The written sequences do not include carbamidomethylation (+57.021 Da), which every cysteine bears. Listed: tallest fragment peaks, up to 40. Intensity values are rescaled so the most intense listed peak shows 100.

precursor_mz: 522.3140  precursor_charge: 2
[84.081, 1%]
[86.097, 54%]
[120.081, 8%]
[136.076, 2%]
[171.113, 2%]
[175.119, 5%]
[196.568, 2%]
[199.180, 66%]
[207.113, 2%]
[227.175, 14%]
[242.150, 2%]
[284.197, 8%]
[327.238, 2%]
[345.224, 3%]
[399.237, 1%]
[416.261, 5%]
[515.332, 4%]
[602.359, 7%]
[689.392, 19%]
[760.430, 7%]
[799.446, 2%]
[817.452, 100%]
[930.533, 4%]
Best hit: LIGASSVAGLR, 99%
Modifications: none; Calculated monoisotopic mass: 1042.6135 Da; Mass error: -0.0 ppm; Explained intensity: 94%; Cleavages seen: 9 of 10; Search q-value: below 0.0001; Measured neutral mass: 1042.613 Da; Order not shown by the fragments: G9-L10
Peak labels: y9 (817.45); a2 (199.18); imm(L/I) (86.10); y7 (689.39); b2 (227.18); b3 (284.20); y8 (760.43); y6 (602.36); y4 (416.26); y1 (175.12); y10 (930.53); y5 (515.33); y3 (345.22); y9-H2O (799.45); int. IG (171.11); int. IGA (242.15); y4-NH3 (399.24)

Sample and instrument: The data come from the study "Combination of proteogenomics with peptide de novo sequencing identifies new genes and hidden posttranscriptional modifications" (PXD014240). The sample was prepared from Sordaria macrospora. Conditions of this sample: strain: R19027 (wild type); genotype: wild type; genome: PRJNA391581; material: mycelium; time: 7 days; medium: BMM liquid medium; method: trypsin digestion, pH 8. Protein cleavage by trypsin.